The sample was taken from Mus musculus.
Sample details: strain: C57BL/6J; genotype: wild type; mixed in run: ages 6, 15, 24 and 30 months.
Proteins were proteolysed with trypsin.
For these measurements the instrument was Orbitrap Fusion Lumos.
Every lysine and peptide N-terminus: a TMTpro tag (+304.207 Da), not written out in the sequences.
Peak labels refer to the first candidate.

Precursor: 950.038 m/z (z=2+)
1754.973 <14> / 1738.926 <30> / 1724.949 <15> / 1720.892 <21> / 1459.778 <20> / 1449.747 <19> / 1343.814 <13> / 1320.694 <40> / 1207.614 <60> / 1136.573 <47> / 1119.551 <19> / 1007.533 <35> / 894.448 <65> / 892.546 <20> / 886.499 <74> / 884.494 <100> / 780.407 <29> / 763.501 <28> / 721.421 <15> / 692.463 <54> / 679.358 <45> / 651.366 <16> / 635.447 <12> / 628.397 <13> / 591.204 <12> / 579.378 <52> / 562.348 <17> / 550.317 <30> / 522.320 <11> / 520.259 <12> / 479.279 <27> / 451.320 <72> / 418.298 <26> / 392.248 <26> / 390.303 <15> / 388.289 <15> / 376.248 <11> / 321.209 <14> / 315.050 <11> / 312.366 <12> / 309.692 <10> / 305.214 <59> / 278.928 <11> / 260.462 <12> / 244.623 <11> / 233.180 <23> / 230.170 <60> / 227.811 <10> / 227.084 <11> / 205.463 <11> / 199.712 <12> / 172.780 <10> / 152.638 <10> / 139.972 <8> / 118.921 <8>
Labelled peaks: 451.320 (y(1) +K); 579.378 (y(2) +Q); 692.463 (y(3) +L); 763.501 (y(4) +A); 892.546 (y(5) +E); 392.248 (b(1) +S); 479.279 (b(2) +S); 550.317 (b(3) +A); 679.358 (b(4) +E); 780.407 (b(5) +T); 894.448 (b(6) +N); 1007.533 (b(7) +L); 1136.573 (b(8) +E); 1207.614 (b(9) +A); 1320.694 (b(10) +L); 562.348 (y(2)-NH3); 1119.551 (b(8)-NH3); 522.320 (a(3)); 651.366 (a(4)); 305.214 (tag ion)
Top hit: SSAETNLEALQK
Match probability: 0.99
Modifications: only the fixed ones
Matched intensity: 52%
Bonds covered: 11 of 11
Species: Mus musculus
Peptide ends: one end was not made by the enzyme
Order not shown by the fragments: none